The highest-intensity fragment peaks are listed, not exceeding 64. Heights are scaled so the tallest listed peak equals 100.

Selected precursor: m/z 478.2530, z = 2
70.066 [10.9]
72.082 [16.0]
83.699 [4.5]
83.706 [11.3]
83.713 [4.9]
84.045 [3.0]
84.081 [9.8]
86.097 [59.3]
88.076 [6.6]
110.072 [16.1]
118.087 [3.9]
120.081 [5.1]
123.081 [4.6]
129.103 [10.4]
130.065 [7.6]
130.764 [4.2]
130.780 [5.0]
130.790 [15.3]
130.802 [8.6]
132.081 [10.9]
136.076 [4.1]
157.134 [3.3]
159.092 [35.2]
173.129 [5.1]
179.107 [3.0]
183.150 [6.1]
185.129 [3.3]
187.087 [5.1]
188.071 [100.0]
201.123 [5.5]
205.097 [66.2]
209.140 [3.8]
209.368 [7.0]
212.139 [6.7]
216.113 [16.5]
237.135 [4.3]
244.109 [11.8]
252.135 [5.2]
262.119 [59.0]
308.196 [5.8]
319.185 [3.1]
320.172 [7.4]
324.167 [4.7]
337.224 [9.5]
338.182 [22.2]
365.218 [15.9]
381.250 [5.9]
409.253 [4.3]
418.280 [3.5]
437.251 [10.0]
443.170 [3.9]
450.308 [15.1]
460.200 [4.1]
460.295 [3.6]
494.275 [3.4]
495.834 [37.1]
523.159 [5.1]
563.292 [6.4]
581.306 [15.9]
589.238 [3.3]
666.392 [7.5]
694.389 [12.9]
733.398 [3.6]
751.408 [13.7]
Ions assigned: 205.097 [y1 +W], 262.119 [y2 +G], 201.123 [b2 +LS], 338.182 [b3 +H], 437.251 [b4 +V], 581.306 [b6 +SG], 694.389 [b7 +L], 751.408 [b8 +G], 187.087 [y1-H2O], 244.109 [y2-H2O], 320.172 [b3-H2O], 563.292 [b6-H2O], 733.398 [b8-H2O], 173.129 [a2], 409.253 [a4], 666.392 [a7], 209.140 [internal HV-CO], 237.135 [internal HV], 324.167 [internal SHV], 72.082 [Imm-V], 86.097 [Imm-L/I], 110.072 [Imm-H], 159.092 [Imm-W]
ID: LSHVSGLGW 0.99
Modified residues: none | Molecular formula: C44H66N12O12 | Organism: Homo sapiens | Precursor neutral mass: 954.491 Da | Residues whose order the peaks leave open: L1-S2, S5-G6

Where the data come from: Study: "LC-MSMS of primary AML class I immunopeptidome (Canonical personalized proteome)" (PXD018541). Sample: Homo sapiens. Sample details: material: leukemic blasts; clinical group: acute myeloid leukemia; extract: MHC class I peptides. The peptides under study were measured in the absence of a protease digestion step. Acquisition instrument: Q Exactive HF.